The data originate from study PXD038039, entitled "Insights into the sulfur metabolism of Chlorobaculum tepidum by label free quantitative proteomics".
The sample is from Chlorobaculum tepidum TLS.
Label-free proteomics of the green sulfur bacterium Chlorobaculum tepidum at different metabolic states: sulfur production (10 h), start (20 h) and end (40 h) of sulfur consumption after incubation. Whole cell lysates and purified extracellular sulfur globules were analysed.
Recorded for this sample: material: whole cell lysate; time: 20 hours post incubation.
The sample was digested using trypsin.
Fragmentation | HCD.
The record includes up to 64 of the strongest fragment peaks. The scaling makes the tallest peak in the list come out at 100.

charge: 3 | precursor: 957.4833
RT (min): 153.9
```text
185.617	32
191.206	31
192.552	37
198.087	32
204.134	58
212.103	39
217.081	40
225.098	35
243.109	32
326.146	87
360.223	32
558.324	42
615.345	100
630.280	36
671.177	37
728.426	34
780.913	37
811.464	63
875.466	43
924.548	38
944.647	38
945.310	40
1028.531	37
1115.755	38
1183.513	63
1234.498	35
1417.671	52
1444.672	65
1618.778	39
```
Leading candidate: QNVSEELRDEIMPNNIIM(+15.99)IGPTGVGK
Confidence: good, 90%
Mods: oxidation on M18
Formula: C121H204N34O42S2
Theoretical neutral mass: 2869.4314 Da
Matched intensity: 54%
From protein: ATP-dependent protease ATPase subunit HslU (hslU, Q8KD63)
Species: Chlorobaculum tepidum
Precursor neutral mass: 2869.428 Da
Order taken from the database: Q1-N2, V3-M12, P13-I17, P21-T22, G23-V24, G25-K26
Fragment annotation: 615.345 -> y(7), 326.146 -> int(PNN), 1444.672 -> b(12), 1183.513 -> b(10)-NH3, 811.464 -> y(9)-CH4SO, 204.134 -> y(2), 875.466 -> y(9), 558.324 -> y(6), 924.548 -> y(10)-CH4SO, 225.098 -> b(2)-H2O, 728.426 -> y(8), 243.109 -> b(2), 360.223 -> y(4)